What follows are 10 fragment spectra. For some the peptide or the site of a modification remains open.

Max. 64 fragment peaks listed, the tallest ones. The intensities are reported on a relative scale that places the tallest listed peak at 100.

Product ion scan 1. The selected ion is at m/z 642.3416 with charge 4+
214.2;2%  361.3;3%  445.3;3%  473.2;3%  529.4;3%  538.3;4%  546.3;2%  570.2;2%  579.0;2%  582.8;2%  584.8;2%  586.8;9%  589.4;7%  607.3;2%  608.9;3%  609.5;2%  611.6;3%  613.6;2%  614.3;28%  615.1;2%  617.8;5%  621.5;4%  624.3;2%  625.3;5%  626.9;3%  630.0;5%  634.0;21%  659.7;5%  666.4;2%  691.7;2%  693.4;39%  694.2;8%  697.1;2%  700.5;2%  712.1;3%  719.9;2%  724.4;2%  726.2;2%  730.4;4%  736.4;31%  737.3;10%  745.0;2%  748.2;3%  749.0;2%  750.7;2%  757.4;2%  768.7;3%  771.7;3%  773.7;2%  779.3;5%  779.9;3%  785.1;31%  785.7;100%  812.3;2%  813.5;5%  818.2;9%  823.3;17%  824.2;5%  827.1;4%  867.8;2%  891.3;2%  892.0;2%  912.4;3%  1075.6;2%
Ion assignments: nothing assigned
Ranked matches: unassigned

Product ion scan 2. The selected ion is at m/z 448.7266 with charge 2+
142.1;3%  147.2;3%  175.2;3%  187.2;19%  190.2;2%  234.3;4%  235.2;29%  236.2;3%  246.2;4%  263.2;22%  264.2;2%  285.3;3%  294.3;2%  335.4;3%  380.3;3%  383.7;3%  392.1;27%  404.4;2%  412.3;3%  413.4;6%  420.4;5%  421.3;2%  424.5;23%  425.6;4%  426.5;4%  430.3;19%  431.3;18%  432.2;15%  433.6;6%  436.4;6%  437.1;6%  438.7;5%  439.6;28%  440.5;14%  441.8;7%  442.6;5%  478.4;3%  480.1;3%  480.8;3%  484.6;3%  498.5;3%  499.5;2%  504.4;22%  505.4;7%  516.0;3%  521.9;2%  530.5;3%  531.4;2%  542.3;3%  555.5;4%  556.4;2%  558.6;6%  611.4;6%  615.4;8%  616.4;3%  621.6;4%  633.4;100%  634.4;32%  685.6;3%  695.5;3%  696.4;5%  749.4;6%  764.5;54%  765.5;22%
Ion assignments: nothing assigned
Ranked matches: unassigned

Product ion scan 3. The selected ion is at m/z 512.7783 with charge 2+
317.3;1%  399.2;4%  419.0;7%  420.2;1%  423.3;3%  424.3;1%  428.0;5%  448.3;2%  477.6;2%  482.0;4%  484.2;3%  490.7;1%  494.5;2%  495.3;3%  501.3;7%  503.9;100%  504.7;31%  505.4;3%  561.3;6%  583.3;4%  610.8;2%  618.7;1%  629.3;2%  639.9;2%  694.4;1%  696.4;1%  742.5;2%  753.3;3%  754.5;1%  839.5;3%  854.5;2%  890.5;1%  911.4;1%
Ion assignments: nothing assigned
Ranked matches: no confident match

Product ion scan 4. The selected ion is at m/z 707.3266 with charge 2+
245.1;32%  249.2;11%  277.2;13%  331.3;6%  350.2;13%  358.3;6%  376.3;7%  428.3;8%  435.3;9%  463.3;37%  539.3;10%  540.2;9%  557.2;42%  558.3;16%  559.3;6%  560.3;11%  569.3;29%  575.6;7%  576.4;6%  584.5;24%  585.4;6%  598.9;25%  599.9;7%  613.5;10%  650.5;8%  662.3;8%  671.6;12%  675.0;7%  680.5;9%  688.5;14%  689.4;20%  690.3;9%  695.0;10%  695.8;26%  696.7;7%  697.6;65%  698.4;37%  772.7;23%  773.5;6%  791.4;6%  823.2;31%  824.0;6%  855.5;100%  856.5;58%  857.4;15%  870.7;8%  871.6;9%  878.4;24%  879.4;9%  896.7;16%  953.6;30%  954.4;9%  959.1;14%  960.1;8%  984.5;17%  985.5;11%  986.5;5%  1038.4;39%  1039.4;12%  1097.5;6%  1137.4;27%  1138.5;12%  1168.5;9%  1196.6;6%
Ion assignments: nothing assigned
Ranked matches: not identified

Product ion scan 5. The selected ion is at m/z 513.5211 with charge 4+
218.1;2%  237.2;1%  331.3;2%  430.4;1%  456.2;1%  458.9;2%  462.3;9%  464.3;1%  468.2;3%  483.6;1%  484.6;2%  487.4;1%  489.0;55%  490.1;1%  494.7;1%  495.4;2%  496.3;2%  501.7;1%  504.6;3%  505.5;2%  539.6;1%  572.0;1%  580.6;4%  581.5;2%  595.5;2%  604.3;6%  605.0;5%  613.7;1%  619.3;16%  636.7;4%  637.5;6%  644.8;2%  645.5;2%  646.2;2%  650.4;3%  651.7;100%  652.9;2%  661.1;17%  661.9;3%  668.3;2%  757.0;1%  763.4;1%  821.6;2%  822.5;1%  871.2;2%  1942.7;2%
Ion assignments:
651.7	y16+++
619.3	y15+++
462.3	y11+++ or b12-H2O+++
580.6	b10++
468.2	b12+++
821.6	y13++
Ranked matches:
* VPNVEELKIHELGEWMK (98%)

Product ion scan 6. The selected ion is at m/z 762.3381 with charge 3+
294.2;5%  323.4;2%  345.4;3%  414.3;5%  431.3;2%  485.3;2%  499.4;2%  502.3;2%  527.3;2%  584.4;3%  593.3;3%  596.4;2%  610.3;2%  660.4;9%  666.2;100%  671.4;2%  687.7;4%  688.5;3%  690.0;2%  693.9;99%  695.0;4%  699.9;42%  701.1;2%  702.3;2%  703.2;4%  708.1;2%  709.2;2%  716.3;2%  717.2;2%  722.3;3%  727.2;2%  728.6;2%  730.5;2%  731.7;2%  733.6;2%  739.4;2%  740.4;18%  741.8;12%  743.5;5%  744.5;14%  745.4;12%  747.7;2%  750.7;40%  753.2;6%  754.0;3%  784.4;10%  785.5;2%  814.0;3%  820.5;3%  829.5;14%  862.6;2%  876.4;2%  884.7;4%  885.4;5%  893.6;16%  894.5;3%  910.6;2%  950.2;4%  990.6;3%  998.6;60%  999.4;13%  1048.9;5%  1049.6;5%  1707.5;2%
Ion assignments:
666.2	y17+++
693.9	y18-H2O+++
998.6	y17++
699.9	y18+++
740.4	b7-NH3
893.6	y15++
829.5	y14++
660.4	y17-NH3+++ or y17-H2O+++
1048.9	y18++
950.2	y16++
584.4	y10-H2O++
593.3	y10++
708.1	y12++
610.3	b6-H2O
Ranked matches:
* TSTPLQENNDNSHSNQDEVR (90%)

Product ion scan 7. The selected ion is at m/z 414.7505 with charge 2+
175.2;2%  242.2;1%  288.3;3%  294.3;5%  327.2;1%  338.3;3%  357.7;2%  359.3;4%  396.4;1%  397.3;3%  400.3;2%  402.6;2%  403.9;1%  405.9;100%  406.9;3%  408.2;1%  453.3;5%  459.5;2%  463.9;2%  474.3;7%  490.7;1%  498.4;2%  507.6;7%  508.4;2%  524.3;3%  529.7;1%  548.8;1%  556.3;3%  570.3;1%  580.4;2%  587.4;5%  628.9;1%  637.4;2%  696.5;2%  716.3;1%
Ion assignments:
405.9	prec-H2O++
474.3	y4
294.3	y5++
453.3	b4-NH3
587.4	y5
359.3	y3
524.3	b5-NH3
338.3	b3-NH3
288.3	y2
637.4	b6-NH3
175.2	y1
Ranked matches:
* QILDALR (90%)

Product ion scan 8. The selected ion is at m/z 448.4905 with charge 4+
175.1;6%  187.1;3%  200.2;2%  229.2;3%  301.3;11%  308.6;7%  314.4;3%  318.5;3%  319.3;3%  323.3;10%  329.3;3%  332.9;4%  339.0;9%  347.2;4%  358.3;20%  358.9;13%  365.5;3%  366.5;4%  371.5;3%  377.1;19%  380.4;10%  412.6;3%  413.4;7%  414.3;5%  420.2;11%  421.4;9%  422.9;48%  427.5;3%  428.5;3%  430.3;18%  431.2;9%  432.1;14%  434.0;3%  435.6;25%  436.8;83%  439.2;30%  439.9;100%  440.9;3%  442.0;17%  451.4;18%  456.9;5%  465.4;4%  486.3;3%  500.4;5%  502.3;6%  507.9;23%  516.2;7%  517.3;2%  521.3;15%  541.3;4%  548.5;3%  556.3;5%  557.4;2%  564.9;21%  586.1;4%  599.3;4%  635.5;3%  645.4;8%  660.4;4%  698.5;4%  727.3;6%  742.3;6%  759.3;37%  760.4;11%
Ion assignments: nothing assigned
Ranked matches: none found

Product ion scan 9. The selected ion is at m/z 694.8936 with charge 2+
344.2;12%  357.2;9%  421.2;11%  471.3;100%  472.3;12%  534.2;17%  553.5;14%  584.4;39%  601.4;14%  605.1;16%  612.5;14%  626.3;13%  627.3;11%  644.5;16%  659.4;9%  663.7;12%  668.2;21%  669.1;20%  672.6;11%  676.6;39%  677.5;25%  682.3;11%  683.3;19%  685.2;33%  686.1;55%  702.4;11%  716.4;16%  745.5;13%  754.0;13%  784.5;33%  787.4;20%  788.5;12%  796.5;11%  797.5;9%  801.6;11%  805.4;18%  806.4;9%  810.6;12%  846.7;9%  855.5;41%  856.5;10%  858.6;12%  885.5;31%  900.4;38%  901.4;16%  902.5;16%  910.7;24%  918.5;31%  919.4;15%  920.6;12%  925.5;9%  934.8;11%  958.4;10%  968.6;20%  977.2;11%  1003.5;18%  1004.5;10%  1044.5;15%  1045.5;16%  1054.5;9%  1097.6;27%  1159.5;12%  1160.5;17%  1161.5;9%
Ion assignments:
471.3	y4
686.1	prec-H2O++
855.5	y8
584.4	y5
900.4	b8-H2O
784.5	y7
918.5	b8
1097.6	y10
787.4	b7-H2O
968.6	y9
683.3	y6
805.4	b7
534.2	b4
919.4	b8 13C
788.5	b7-H2O 13C
472.3	y4 13C
421.2	b3
856.5	y8 13C
357.2	y3-NH3
806.4	b7 13C
Ranked matches:
* YQEIATVIPVQK (80%)
* YQEIASIIPVQK (15%)
The fragments do not clearly separate these candidates.

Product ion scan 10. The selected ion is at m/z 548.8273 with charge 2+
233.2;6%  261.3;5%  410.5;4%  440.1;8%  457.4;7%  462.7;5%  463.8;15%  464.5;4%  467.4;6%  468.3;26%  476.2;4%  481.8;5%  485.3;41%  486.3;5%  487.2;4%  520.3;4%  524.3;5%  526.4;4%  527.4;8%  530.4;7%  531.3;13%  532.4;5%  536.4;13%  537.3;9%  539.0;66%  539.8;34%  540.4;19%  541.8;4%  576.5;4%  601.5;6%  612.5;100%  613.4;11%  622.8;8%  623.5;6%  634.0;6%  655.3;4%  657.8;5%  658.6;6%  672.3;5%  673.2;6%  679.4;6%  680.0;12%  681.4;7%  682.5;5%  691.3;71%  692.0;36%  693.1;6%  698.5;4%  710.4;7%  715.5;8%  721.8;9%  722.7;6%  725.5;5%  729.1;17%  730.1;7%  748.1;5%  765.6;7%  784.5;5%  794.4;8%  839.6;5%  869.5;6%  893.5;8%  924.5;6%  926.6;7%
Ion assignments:
612.5	y5
485.3	b5
468.3	b5-NH3
463.8	y8++
613.4	y5 13C
926.6	y8
467.4	b5-H2O
486.3	b5 13C
839.6	y7
725.5	y6
Ranked matches:
* GISNIPINLR (80%)

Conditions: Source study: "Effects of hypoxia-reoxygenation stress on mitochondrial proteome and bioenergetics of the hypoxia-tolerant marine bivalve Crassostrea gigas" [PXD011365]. Sample from Magallana gigas. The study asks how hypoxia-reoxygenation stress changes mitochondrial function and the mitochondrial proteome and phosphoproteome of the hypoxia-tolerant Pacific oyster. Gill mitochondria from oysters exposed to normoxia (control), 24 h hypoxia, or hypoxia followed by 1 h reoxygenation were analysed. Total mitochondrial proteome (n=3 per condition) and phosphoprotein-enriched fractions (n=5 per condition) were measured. Conditions of this sample: material: gill mitochondria; extract: phosphoprotein-enriched mitochondrial proteins. The proteins had been digested by trypsin. MS2 resolution: low (0.5 m/z tolerance).